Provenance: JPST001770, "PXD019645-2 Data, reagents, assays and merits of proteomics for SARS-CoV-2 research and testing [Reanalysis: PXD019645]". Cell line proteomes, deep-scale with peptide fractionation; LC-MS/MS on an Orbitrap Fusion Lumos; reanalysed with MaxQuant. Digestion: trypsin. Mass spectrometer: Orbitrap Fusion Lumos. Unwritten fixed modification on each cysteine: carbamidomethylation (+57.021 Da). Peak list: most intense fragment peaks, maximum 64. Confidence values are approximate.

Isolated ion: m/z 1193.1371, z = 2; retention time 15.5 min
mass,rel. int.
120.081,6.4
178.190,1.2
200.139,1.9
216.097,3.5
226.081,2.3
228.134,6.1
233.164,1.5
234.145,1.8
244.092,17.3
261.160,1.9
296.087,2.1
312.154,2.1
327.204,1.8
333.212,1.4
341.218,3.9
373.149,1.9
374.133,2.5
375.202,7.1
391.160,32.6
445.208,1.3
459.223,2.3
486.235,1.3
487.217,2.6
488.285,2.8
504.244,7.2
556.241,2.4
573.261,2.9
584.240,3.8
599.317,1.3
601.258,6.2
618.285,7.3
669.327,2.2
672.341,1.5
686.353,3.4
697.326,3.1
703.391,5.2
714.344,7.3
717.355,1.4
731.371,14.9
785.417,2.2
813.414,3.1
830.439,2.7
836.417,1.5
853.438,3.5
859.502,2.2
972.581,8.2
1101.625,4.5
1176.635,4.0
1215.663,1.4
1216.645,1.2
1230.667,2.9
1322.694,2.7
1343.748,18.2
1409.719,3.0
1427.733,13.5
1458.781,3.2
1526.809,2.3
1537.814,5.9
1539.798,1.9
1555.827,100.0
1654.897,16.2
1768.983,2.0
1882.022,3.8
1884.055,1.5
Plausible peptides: {"NEFLNLVPDIEEIRPSSVVSK": "very strong, 99%"}
Error: +0.4 ppm
Bonds covered: 15 of 20
Precursor neutral mass: 2384.260 Da
Residues the ladder does not order: N1-E2, P15-V18, S20-K21
Ion assignments: y2 234.145, y3 333.212, y7 703.391, y8 859.502, y9 972.581, y10 1101.625, y11 1230.667, y12 1343.748, y13 1458.781, y14 1555.827, y15 1654.897, y17 1882.022, b2 244.092, b3 391.160, b4 504.244, b5 618.285, b6 731.371, b7 830.439, y14-H2O 1537.814, b2-H2O 226.081, b3-H2O 373.149, b3-NH3 374.133, b4-H2O 486.235, b4-NH3 487.217, b5-NH3 601.258, b6-NH3 714.344, b7-NH3 813.414, a2 216.097, int LN-CO 200.139, int LN 228.134, int FL-CO 233.164, int FL 261.160, int VPD 312.154, int NLV 327.204, int LNL 341.218, int FLN 375.202, int FLNL 488.285, immonium F 120.081